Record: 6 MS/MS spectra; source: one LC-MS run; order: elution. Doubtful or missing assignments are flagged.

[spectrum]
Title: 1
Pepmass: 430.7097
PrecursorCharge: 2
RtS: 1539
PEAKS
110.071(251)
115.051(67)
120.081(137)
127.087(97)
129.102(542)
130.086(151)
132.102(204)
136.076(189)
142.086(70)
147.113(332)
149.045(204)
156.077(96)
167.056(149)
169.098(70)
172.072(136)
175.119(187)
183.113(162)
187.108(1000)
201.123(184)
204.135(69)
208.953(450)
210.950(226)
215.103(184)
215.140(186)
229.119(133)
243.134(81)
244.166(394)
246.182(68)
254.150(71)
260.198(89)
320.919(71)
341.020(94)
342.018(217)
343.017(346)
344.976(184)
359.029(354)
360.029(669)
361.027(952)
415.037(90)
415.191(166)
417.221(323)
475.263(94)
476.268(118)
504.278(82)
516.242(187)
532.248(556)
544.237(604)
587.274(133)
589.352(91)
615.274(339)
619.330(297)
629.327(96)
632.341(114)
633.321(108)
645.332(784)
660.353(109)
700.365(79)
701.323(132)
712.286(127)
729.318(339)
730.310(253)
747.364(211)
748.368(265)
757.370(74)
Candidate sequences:
1. REEEANL (50%)
Fragment annotation:
mz,ion
544.24,b4
615.27,b5
729.32,b6
132.10,y1
516.24,a4
415.19,b3
229.12,y2-NH3
701.32,a6
712.29,b6-NH3

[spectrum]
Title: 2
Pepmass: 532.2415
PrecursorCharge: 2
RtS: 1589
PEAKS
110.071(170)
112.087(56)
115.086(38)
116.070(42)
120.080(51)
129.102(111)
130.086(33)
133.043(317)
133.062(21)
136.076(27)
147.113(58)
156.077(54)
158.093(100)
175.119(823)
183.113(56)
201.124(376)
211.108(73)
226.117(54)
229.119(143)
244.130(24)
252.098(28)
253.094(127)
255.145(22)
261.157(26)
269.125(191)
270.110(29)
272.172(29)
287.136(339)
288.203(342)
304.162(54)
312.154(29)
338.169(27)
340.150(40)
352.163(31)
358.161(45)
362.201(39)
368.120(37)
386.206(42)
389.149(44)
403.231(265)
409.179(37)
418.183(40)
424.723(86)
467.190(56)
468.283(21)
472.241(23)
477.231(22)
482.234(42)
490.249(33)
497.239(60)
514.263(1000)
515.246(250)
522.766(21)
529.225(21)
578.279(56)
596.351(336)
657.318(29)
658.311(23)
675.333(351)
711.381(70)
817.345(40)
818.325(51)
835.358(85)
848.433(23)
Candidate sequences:
1. DLC(cam)PTDTNK (99%)
Fragment annotation:
mz,ion
201.12,a2
675.33,y6
133.04,imm. C(cam)
229.12,b2
129.10,y1-H2O
835.36,y7
211.11,b2-H2O
147.11,y1
578.28,y5
818.33,y7-NH3
389.15,b3
418.18,y7++
817.35,y7-H2O
362.20,y3
409.18,y7-H2O++
130.09,y1-NH3
657.32,y6-H2O
338.17,y6++
261.16,y2
244.13,y2-NH3
658.31,y6-NH3
477.23,y4
529.23,PTDTN internal

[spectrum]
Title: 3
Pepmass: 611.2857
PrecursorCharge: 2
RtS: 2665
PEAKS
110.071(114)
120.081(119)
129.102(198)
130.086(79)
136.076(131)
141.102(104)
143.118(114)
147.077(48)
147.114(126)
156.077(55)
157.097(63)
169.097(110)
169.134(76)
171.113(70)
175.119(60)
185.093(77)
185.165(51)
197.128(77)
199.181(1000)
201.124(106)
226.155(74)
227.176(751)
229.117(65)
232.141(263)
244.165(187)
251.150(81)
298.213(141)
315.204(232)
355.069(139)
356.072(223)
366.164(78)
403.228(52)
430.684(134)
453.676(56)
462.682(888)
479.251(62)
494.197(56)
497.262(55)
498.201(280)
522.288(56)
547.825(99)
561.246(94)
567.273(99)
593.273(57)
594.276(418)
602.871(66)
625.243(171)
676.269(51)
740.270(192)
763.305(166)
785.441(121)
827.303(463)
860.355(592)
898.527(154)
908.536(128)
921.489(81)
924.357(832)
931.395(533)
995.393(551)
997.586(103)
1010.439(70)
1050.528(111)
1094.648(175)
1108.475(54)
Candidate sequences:
1. IIAPSDMM(ox)DGR (85%)
2. IIAPSDM(ox)MDGR (15%)
The doubt is over which residue is modified.
Fragment annotation, assuming the first:
mz,ion
199.18,a2
462.68,y8++
924.36,y8
227.18,b2
860.36,y8-CH4SO
995.39,y9
931.40,y9-CH4SO
827.30,y7
498.20,y9++
232.14,y2
740.27,y6
625.24,y5
763.31,y7-CH4SO
298.21,b3
430.68,y8-CH4SO++
169.10,AP internal
141.10,AP-CO internal
561.25,y5-CH4SO
185.09,PS internal
157.10,PS-CO internal
175.12,y1
453.68,y8-H2O++
1108.48,y10
676.27,y6-CH4SO

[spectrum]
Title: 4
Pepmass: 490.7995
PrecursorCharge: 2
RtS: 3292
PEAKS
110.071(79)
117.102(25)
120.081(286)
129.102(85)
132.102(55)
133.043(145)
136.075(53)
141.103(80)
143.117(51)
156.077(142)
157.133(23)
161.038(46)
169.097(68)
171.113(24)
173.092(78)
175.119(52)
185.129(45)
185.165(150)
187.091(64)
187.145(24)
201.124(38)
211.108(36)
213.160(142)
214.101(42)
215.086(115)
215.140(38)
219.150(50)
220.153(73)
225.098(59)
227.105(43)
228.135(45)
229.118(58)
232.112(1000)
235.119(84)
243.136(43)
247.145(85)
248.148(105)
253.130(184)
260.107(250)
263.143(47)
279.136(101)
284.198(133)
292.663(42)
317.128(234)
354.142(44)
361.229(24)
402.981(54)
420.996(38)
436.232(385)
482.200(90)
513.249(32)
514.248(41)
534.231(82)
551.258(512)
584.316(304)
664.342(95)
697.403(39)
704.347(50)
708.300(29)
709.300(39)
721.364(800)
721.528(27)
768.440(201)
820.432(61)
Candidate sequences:
1. VLALPQPSR (50%)
Fragment annotation:
mz,ion
584.32,y5
768.44,y7
185.17,a2
213.16,b2
284.20,b3
175.12,y1
292.66,y5++
697.40,y6

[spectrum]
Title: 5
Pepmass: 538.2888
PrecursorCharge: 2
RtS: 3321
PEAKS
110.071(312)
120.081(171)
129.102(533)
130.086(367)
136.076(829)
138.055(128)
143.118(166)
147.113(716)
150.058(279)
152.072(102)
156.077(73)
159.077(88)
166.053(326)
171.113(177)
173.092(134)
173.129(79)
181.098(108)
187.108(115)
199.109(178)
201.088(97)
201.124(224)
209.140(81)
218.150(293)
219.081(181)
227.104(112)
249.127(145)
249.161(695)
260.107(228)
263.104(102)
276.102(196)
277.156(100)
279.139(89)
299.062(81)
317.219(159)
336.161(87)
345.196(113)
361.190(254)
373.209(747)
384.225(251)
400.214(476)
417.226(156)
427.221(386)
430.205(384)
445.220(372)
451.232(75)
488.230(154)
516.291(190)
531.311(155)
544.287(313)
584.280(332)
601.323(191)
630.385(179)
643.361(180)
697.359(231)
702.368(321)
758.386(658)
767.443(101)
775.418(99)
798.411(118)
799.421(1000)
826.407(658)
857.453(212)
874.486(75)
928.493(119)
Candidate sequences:
1. LYPTIDPEK (99%)
Fragment annotation:
mz,ion
799.42,y7
136.08,imm. Y
373.21,y3
147.11,y1
249.16,a2
129.10,y1-H2O
400.21,y7++
427.22,PTID internal
130.09,y1-NH3
702.37,y6
601.32,y5
277.16,b2

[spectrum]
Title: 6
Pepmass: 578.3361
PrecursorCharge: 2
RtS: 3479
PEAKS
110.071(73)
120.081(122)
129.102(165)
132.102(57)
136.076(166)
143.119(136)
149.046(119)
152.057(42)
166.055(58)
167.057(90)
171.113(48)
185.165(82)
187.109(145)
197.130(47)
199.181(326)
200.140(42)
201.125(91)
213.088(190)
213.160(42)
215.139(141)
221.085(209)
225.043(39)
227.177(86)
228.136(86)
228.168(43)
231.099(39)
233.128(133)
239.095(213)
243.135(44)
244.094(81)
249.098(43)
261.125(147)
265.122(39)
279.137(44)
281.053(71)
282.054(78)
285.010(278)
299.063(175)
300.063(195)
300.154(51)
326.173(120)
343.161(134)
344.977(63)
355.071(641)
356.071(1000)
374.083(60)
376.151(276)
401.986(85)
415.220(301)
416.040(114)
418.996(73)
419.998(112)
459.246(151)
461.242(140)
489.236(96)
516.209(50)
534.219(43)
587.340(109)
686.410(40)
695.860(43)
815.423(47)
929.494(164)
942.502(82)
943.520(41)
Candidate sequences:
1. IINEVKPTEI (85%)
Fragment annotation:
mz,ion
199.18,a2
929.49,y8
459.25,y4
587.34,y5
227.18,b2
132.10,y1
243.14,y2-H2O
686.41,y6

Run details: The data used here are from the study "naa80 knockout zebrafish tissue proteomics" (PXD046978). organism=Danio rerio. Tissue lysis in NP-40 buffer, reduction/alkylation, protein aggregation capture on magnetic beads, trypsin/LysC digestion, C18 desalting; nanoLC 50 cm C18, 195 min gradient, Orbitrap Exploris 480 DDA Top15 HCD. Conditions of this sample: material: gut; genotype: wild type. enzyme=trypsin. The measurements used Orbitrap Exploris 480 as the mass spectrometer and HCD for fragmentation.